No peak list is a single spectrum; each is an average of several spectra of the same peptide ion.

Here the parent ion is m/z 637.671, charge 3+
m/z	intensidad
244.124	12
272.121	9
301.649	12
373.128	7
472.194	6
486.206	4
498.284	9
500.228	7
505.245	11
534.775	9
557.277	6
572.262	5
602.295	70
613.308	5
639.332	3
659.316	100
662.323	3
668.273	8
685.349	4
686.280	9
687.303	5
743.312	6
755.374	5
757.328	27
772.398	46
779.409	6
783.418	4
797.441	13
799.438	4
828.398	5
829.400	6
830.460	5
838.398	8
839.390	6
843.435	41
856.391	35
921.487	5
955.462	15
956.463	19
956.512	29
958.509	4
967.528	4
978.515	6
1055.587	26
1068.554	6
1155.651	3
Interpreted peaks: y4+ 505.245; y5+ +P 602.295; y5++ 301.649; y6+ +G 659.316; y7+ +L 772.398; y8+ +A 843.435; y9+ +L 956.512; y10+ +V 1055.587; b3+ +DGV 272.121; b5+ +LD 500.228; b7+ +AD 686.280; b8+ +A 757.328; b9+ +V 856.391; b10+ +V 955.462; b11+ +L 1068.554; y7-NH3+ 755.374; b7-H2O+ 668.273; a3+ 244.124; a9+ 828.398; internal DADA 373.128; b10+ 13C 956.463
Suggested sequence: DGVLDADAVVLALGPWSGR
Conf.: near certain, 99%
Modifications: none | Molecular formula: C85H135N23O27 | Theoretical neutral mass: 1909.9898 Da | Share of listed intensity explained: 78% | Cleavages seen: 11 of 18 | Organism: Zea mays

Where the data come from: Derived from Zea mays. The spectra were recorded with CID fragmentation.